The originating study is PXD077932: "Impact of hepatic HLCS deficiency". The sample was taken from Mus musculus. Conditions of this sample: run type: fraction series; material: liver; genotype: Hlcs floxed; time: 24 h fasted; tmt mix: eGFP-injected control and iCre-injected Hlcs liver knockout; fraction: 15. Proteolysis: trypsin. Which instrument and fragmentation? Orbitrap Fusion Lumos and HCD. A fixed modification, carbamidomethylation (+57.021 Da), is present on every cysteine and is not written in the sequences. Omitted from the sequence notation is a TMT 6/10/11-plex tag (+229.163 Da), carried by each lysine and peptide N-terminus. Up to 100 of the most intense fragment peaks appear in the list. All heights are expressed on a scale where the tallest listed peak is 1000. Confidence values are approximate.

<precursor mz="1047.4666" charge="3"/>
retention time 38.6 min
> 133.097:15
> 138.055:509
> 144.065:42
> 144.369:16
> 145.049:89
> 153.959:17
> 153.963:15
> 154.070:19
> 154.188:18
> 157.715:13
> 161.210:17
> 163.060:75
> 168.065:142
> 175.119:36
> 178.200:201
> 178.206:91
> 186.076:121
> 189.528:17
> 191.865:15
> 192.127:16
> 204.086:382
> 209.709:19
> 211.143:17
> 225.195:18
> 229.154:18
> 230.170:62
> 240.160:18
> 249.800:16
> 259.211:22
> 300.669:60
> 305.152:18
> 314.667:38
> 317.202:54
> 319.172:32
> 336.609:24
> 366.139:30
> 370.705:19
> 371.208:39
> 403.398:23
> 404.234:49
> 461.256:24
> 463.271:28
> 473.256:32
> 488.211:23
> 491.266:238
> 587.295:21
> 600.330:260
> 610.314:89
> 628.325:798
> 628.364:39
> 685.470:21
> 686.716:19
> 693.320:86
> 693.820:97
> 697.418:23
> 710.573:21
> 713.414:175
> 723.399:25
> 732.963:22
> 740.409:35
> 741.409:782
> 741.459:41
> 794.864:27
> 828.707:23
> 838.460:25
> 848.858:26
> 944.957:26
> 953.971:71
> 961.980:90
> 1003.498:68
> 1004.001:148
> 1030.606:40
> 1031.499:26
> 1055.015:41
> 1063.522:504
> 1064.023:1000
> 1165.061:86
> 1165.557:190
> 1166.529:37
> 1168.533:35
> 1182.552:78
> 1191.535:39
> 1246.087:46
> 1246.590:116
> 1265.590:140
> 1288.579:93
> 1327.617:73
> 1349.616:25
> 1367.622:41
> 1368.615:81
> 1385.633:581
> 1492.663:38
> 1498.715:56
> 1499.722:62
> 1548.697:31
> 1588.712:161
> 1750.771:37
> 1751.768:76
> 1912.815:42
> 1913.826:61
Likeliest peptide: SSSHLPPSSYFN[+1216.4229]ASGR picked at isotope +1
Match probability: 90%
Modifications: an N-glycan of composition HexNAc2Hex5 on N12; Chemical formula: C127[13C]4H204N25[15N]O62; Theoretical neutral mass: 3138.3714 Da; Backbone bonds with an ion: 8 of 15; Precursor neutral mass: 3139.378 Da (M+1 peak)
Fragment matches:
mz,ion
138.055,HexNAc fragment oxonium
144.065,HexNAc fragment oxonium
168.065,HexNAc-2H2O oxonium
175.119,y_1+
186.076,HexNAc-H2O oxonium
204.086,HexNAc oxonium
211.143,int. LP
230.170,tag ion
314.667,b_4++
317.202,b_1+
319.172,y_3+
366.139,HexHexNAc oxonium
371.208,b_5++
404.234,b_2+
463.271,a_3+
473.256,b_3-H2O+
491.266,b_3+
600.330,a_4+
610.314,b_4-H2O+
628.325,b_4+
713.414,a_5+
723.399,b_5-H2O+
741.409,b_5+
838.460,b_6+
961.980,Y0++
1063.522,Y1++
1064.023,Y1++ M+1
1165.061,Y2++
1165.557,Y2++ M+1
1182.552,y_11+
1246.087,Y3++
1246.590,Y3++ M+1